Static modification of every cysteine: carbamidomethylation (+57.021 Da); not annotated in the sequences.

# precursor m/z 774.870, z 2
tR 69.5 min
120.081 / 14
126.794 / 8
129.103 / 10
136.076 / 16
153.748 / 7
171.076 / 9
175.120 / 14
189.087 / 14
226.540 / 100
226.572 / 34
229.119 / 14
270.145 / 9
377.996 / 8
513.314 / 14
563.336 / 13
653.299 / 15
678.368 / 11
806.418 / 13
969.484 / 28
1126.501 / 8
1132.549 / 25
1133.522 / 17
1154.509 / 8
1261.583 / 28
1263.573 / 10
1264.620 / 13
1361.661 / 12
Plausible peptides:
1) STVEYYQDIFQR [99%]
Mods: none
Matched intensity: 44%
Bond coverage: 8 of 11
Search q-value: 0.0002
Protein match: Fatty acid synthase subunit alpha (FOMPIDRAFT_96274, S8EEG1)
Location: 2757-2768
Peaks accounted for: 175.120 y1; 563.336 y4; 678.368 y5; 806.418 y6; 969.484 y7; 1132.549 y8; 1261.583 y9; 189.087 b2; 171.076 b2-H2O; 270.145 b3-H2O; 229.119 int VE; 120.081 imm. F; 136.076 imm. Y

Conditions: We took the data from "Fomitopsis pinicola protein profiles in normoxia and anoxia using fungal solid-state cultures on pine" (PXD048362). Species of origin: Fomitopsis pinicola. The proteins had been digested by trypsin. Acquisition was done on Orbitrap Exploris 480.